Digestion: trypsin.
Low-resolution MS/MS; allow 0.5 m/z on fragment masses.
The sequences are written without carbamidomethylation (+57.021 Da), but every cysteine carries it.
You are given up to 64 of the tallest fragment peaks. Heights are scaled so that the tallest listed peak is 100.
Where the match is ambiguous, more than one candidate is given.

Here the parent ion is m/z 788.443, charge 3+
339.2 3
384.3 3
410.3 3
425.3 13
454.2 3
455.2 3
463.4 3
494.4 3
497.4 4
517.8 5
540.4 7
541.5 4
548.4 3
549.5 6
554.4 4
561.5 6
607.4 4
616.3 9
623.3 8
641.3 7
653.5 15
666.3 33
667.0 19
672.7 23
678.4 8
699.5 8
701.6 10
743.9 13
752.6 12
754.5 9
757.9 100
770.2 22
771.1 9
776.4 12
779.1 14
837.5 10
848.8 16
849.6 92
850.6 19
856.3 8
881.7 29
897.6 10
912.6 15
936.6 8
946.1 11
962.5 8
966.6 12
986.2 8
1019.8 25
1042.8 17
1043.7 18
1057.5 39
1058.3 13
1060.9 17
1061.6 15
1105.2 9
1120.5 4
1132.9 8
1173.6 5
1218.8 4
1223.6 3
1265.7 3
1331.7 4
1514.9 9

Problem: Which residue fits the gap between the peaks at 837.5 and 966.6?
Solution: Observed 129.1, residue mass 129.0, matched to glutamate (E).

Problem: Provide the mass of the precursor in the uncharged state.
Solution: Subtract 1.00728 from the m/z and multiply the result by 3: 2362.307 Da.

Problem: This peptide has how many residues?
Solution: Residues: 21.

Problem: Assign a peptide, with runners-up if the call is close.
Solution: IK[+8.0142]DEEDVEK[+8.0142]ELGLPVLGSIQK[+8.0142]
Probability correct: 99%

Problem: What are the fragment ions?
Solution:
y(5) 540.4
y(6) 653.5
y(7) 752.6
y(8) 849.6
y(8)^2 425.3
y(10) 1019.8
y(11) 1132.9
y(13)^2 699.5
y(19)^2 1057.5
b(4) 494.4
b(7) 837.5
b(8) 966.6
b(10)^2 616.3
b(12)^2 701.6
b(13) 1514.9
b(13)^2 757.9
b(15)^2 856.3
b(16)^2 912.6
b(20)^2 1105.2
b(10)-H2O^2 607.4
y(8) iso1 850.6